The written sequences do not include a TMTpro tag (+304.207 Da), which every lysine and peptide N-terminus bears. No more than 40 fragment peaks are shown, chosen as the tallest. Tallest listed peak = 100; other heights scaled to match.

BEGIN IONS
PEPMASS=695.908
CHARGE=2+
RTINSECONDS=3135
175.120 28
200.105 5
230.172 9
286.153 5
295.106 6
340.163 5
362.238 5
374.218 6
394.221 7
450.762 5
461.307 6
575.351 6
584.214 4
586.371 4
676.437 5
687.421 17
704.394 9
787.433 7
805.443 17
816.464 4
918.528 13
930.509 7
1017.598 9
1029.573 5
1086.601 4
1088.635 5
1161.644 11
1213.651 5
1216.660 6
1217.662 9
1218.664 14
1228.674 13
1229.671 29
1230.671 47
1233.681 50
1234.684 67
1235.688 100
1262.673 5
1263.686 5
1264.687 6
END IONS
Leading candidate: GVNETLVAQR
Confidence: almost certain
Chemical formula: C53[13C]7H104N16[15N]2O19 | Calculated mass: 1389.7901 Da | Explained intensity: 27% | Cleavages seen: 9 of 9 | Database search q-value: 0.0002 | Measured neutral mass: 1389.801 Da | Order taken from the database: none
Fragment annotation:
y_1	175.12
y_2-NH3	286.15
b_1	362.24
y_3	374.22
b_2	461.31
b_3	575.35
y_5	586.37
y_6	687.42
b_4	704.39
b_5-H2O	787.43
b_5	805.44
y_7	816.46
b_6	918.53
y_8	930.51
b_7	1017.60
y_9	1029.57
b_8	1088.64

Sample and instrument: The sample was taken from Mus musculus. Recorded for this sample: run type: fraction series; material: cerebellum; fraction: 54. Digest: trypsin. The spectra come from Orbitrap Exploris 480, and fragmentation was by HCD.